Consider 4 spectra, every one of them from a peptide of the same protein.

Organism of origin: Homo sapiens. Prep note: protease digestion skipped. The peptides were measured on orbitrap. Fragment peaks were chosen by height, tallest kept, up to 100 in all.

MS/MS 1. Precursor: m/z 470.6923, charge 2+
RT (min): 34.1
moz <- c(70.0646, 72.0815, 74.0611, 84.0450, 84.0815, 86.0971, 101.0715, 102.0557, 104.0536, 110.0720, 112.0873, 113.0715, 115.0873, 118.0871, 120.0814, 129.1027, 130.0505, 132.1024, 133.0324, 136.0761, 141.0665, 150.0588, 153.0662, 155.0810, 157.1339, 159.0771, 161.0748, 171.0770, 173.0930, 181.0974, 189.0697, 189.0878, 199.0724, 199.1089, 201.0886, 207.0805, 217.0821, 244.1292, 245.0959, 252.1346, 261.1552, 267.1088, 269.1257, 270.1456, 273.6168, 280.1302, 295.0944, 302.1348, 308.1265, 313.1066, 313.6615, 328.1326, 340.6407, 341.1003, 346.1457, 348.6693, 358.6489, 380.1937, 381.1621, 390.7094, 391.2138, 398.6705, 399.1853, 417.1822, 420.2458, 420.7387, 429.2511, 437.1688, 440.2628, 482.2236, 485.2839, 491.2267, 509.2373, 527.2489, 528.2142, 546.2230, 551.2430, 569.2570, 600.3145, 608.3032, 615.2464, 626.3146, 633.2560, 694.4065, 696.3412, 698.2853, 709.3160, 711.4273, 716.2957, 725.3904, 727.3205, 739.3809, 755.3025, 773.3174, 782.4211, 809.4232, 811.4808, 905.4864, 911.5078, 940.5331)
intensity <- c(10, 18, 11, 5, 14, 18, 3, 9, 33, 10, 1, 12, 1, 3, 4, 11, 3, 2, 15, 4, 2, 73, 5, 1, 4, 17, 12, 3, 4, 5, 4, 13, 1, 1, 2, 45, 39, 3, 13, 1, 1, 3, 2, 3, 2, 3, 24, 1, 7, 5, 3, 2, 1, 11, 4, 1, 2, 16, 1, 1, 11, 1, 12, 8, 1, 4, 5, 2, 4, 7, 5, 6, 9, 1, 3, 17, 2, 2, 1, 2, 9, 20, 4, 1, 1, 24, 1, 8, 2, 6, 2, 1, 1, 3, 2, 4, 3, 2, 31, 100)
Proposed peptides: {"M(ox)PTAESTGM": 0.99}
Fragment assignments: 150.0588 -> y1 | 207.0805 -> y2 | 308.1265 -> y3 | 245.0959 -> b2 | 346.1457 -> b3 | 417.1822 -> b4 | 546.2230 -> b5 | 633.2560 -> b6 | 189.0697 -> y2-H2O | 181.0974 -> b2-CH4SO | 328.1326 -> b3-H2O | 482.2236 -> b5-CH4SO | 528.2142 -> b5-H2O | 569.2570 -> b6-CH4SO | 615.2464 -> b6-H2O | 716.2957 -> b7-H2O | 773.3174 -> b8-H2O | 252.1346 -> int. PTA-H2O | 270.1456 -> int. PTA | 302.1348 -> int. TAE | 399.1853 -> int. PTAE | 70.0646 -> imm(P) | 74.0611 -> imm(T) | 84.0450 -> imm(E-H2O) | 102.0557 -> imm(E) | 104.0536 -> imm(M)

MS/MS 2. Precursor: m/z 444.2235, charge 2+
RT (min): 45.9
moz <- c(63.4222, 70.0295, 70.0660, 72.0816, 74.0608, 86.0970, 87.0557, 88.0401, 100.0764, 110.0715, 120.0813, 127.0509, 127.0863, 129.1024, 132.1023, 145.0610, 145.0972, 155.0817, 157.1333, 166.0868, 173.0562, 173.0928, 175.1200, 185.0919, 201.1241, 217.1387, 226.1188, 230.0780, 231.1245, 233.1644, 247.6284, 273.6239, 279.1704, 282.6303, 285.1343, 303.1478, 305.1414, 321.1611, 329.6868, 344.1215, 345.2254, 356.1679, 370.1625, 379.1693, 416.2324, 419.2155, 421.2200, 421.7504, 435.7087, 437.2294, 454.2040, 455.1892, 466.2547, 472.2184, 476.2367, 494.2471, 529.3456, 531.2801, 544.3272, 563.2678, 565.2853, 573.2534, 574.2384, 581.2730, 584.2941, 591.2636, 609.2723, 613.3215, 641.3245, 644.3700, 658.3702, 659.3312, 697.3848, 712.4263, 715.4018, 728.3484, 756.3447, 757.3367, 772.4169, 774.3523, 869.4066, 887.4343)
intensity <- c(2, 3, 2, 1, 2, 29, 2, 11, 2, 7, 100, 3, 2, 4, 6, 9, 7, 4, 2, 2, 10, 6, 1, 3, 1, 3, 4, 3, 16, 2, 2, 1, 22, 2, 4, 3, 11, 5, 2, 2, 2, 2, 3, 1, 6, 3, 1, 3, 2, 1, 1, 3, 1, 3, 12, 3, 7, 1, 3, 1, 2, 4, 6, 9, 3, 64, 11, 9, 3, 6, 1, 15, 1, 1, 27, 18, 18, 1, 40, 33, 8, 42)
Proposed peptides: {"DGGNKHFL": 0.99}
Fragment assignments: 132.1023 -> y1 | 279.1704 -> y2 | 416.2324 -> y3 | 544.3272 -> y4 | 658.3702 -> y5 | 329.6868 -> y5^2 | 772.4169 -> y7 | 173.0562 -> b2 | 230.0780 -> b3 | 344.1215 -> b4 | 472.2184 -> b5 | 609.2723 -> b6 | 305.1414 -> b6^2 | 756.3447 -> b7 | 454.2040 -> b5-H2O | 455.1892 -> b5-NH3 | 591.2636 -> b6-H2O | 370.1625 -> b7-NH3^2 | 88.0401 -> a1 | 145.0610 -> a2 | 728.3484 -> a7 | 435.7087 -> p-NH3^2 | 887.4343 -> p | 285.1343 -> int. HF | 437.2294 -> int. GNKH | 86.0970 -> imm(L/I) | 87.0557 -> imm(N) | 110.0715 -> imm(H) | 120.0813 -> imm(F)

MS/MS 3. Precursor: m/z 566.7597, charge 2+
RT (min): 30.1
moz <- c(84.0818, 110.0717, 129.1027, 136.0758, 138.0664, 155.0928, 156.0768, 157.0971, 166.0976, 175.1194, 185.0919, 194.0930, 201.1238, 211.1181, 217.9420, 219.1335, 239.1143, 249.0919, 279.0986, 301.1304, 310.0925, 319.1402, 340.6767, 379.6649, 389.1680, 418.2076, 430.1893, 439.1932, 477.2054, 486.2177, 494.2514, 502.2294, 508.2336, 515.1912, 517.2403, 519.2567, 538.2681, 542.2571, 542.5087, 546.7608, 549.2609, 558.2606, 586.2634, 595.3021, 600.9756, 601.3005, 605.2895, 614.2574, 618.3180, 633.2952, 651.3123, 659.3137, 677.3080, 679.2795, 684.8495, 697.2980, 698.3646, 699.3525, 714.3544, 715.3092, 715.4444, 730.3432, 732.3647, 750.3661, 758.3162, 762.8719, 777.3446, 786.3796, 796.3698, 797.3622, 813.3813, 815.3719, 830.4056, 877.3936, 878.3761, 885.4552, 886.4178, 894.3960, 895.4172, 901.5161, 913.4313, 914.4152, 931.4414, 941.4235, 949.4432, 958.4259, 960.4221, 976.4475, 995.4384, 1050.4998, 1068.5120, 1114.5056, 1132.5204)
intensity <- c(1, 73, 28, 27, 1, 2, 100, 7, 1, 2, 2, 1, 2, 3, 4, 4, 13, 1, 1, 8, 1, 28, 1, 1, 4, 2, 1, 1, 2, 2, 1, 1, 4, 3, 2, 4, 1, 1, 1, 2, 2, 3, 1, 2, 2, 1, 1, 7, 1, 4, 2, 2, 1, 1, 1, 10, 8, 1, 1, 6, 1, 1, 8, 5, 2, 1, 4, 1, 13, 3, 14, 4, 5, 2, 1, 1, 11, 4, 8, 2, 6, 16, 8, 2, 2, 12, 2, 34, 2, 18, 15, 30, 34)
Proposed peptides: {"HTM(ox)EVTVYH": 0.99}
Fragment assignments: 156.0768 -> y1 | 319.1402 -> y2 | 418.2076 -> y3 | 519.2567 -> y4 | 618.3180 -> y5 | 894.3960 -> y7 | 995.4384 -> y8 | 239.1143 -> b2 | 515.1912 -> b4 | 614.2574 -> b5 | 715.3092 -> b6 | 138.0664 -> y1-H2O | 301.1304 -> y2-H2O | 830.4056 -> y7-CH4SO | 249.0919 -> b4-H2O^2 | 651.3123 -> b6-CH4SO | 697.2980 -> b6-H2O | 796.3698 -> b7-H2O | 211.1181 -> a2 | 586.2634 -> a5 | 201.1238 -> int. VT | 110.0717 -> imm(H) | 136.0758 -> imm(Y)

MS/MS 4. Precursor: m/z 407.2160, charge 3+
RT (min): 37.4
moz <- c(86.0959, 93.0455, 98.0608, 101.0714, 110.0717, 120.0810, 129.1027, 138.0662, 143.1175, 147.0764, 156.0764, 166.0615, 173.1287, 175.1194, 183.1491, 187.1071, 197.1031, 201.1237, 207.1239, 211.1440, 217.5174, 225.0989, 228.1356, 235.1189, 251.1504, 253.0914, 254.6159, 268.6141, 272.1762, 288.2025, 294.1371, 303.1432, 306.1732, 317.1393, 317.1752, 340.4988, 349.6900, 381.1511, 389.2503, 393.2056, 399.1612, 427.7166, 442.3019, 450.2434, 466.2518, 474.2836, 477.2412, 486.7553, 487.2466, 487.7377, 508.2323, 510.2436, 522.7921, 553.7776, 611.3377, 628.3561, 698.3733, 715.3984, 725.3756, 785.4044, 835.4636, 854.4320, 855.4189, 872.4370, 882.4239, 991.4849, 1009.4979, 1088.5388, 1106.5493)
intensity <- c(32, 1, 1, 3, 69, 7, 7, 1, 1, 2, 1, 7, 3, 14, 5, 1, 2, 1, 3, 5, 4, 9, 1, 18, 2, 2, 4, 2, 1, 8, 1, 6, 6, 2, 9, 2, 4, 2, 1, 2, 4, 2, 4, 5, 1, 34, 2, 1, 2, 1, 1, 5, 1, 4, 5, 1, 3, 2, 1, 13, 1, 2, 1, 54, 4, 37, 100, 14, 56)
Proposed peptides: {"LPHSSSHWLR": 0.99}
Fragment assignments: 175.1194 -> y1 | 288.2025 -> y2 | 474.2836 -> y3 | 611.3377 -> y4 | 306.1732 -> y4^2 | 698.3733 -> y5 | 349.6900 -> y5^2 | 785.4044 -> y6 | 393.2056 -> y6^2 | 872.4370 -> y7 | 1009.4979 -> y8 | 1106.5493 -> y9 | 553.7776 -> y9^2 | 211.1440 -> b2 | 854.4320 -> y7-H2O | 427.7166 -> y7-H2O^2 | 991.4849 -> y8-H2O | 1088.5388 -> y9-H2O | 183.1491 -> a2 | 197.1031 -> int. HS-CO | 207.1239 -> int. PH-CO | 225.0989 -> int. HS | 235.1189 -> int. PH | 399.1612 -> int. HSSS | 86.0959 -> imm(L/I) | 110.0717 -> imm(H)

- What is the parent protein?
  Melanocyte protein PMEL (PMEL, P40967).

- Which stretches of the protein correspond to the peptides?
  HTMEVTVYH (182-190), DGGNKHFL (226-233), MPTAESTGM (366-374), LPHSSSHWLR (630-639).

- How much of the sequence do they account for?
  Coverage by residue: 36 of 661 (5%).